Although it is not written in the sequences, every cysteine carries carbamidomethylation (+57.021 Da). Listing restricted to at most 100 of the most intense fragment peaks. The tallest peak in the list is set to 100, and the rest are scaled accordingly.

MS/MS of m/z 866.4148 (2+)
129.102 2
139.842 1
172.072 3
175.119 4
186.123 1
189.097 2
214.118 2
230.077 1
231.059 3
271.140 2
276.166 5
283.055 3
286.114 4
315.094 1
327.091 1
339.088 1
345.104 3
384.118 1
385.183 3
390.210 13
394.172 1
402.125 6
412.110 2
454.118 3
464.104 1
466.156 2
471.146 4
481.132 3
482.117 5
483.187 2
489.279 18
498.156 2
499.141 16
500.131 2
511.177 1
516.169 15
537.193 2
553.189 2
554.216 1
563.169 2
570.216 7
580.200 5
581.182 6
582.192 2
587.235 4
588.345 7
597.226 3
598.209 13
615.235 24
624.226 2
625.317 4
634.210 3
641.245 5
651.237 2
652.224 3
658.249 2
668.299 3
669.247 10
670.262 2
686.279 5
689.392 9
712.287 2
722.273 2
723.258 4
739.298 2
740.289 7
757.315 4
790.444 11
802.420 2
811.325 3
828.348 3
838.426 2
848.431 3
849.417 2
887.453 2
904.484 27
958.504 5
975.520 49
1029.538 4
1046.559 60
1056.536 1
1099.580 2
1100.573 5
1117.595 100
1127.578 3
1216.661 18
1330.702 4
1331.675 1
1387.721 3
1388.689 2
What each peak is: 175.12: y1, 276.17: y2, 390.21: y3, 489.28: y4, 588.35: y5, 689.39: y6, 790.44: y7, 904.48: y8, 975.52: y9, 1046.56: y10, 1117.60: y11, 1216.66: y12, 1330.70: y13, 1387.72: y14, 231.06: b2, 345.10: b3, 402.13: b4, 516.17: b5, 615.24: b6, 686.28: b7, 757.32: b8, 828.35: b9, 887.45: y8-17, 958.50: y9-17, 1029.54: y10-17, 1099.58: y11-18, 1100.57: y11-17, 327.09: b3-18, 384.12: b4-18, 498.16: b5-18, 499.14: b5-17, 597.23: b6-18, 598.21: b6-17, 669.25: b7-17, 739.30: b8-18, 740.29: b8-17, 811.33: b9-17, 172.07: internal NG, 186.12: internal NV-28, 214.12: internal NV, 230.08: internal DN, 271.14: internal GNV, 286.11: internal NGN, 385.18: internal NGNV
Possible identities:
1. DDNGNVAAANTTVVNTR (confidence 0.99)
Modifications: none; Elemental formula: C68H114N24O29; Monoisotopic mass: 1730.8184 Da; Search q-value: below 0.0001; Measured neutral mass: 1730.815 Da; Order not fixed by the main ion series: none

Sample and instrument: The proteins had been digested by trypsin. The peptide ions were fragmented by HCD; the mass spectrometer was Orbitrap Exploris 480.